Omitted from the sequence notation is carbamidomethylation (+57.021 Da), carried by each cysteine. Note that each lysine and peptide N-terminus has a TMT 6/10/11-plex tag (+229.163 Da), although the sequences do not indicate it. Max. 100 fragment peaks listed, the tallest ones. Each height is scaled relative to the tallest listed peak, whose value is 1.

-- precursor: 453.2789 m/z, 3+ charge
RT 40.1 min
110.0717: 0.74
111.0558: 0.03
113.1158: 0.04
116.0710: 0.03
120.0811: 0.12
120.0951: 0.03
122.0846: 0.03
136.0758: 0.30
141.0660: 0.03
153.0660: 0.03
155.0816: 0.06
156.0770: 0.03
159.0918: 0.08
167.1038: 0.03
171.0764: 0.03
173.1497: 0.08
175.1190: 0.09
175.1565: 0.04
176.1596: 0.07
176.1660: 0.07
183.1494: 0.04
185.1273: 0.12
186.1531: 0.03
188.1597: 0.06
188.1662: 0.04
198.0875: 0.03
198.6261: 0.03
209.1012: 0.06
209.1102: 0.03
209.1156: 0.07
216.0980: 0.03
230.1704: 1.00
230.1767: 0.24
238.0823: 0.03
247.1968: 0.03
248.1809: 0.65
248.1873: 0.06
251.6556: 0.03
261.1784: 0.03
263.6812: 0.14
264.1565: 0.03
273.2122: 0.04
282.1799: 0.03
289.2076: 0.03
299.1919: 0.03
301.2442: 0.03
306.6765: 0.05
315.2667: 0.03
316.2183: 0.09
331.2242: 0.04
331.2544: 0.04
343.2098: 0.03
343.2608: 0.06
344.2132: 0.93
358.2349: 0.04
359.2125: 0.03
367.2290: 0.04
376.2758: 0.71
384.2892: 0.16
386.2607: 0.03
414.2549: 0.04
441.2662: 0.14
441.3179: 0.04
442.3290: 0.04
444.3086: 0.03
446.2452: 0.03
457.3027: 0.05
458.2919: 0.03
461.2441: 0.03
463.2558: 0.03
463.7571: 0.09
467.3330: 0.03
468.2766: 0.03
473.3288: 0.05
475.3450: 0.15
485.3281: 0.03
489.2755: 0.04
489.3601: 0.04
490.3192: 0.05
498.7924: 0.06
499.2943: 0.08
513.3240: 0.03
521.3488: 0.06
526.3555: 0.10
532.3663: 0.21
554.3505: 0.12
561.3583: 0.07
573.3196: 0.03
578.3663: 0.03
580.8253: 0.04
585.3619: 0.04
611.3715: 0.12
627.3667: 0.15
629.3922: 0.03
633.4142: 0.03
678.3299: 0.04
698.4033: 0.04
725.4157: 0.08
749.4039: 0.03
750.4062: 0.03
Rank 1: NPIGNTGVK
Est. probability: 0.99
Also possible: n/a
Formula: C54[13C]8H106N14[15N]2O17
Error: +1.3 ppm
Matched intensity: 39%
Bond coverage: 8 of 8
From protein: NACHT, LRR and PYD domains-containing protein 2 (NLRP2, Q9NX02)
Position in protein: 878-886
Measured neutral mass: 1356.815 Da
Fragment matches: 376.2758 y1; 475.3450 y2; 532.3663 y3; 633.4142 y4; 344.2132 b1; 441.2662 b2; 554.3505 b3; 611.3715 b4; 725.4157 b5; 499.2943 y8-NH3++; 316.2183 a1; 526.3555 a3; 230.1704 tag ion

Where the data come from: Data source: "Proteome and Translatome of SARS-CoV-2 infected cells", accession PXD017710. Sample from Homo sapiens. Sample conditions: run type: fraction series; material: cells; fraction: 6. The digesting enzyme was trypsin. Fragment spectra were generated by HCD and measured on Q Exactive HF.